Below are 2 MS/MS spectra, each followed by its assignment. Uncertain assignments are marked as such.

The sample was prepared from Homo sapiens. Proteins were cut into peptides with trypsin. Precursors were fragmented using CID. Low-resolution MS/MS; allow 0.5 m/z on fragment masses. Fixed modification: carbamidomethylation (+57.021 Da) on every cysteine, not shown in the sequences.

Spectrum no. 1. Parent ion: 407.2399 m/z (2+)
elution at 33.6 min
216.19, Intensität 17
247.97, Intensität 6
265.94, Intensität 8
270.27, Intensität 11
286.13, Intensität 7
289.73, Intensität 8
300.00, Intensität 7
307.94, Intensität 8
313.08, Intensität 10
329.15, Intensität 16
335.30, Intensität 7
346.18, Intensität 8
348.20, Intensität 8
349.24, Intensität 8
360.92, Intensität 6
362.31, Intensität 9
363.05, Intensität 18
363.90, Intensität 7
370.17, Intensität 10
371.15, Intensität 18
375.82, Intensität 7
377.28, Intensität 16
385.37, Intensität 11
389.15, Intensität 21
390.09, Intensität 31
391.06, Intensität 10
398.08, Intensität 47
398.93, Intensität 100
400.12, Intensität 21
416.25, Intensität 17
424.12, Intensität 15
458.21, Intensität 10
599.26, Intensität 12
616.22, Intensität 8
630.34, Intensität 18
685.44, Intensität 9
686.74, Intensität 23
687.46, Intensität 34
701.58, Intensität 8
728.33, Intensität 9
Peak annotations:
a3: 313.08
y3: 329.15
y4: 416.25
Suggested sequence: LARGSGPR [0.80]
Precursor neutral mass: 812.465 Da

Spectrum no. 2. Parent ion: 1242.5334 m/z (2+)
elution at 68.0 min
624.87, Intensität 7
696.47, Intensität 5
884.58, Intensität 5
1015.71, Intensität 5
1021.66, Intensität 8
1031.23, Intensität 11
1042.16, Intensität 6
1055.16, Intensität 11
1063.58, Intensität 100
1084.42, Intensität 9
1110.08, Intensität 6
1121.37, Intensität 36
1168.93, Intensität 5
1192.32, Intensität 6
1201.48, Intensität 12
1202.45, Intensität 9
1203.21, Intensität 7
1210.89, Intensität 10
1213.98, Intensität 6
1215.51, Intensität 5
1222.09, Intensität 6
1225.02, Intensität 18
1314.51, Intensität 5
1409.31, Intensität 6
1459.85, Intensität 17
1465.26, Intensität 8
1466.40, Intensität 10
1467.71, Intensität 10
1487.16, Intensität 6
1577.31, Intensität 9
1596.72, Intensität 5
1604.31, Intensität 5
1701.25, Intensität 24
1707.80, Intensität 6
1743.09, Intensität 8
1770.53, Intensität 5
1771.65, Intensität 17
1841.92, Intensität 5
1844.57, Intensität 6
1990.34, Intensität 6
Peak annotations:
b7-H2O: 696.47
y9: 1084.42
y16: 1841.92
b17-H2O: 1844.57
Suggested sequence: EDDPGEAASM[+15.9949]SM[+15.9949]FSDFLQSFLK [0.90]
Precursor mass error: +0.6 ppm | Bond coverage: 2 of 21 | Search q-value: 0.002 | Protein match: Nuclear pore complex protein Nup107 (NUP107, P57740) | Location: 143-164 | Taxon: Homo sapiens | Precursor neutral mass: 2483.052 Da | Residues the ladder does not order: E1-E6, A7-F13, S14-K22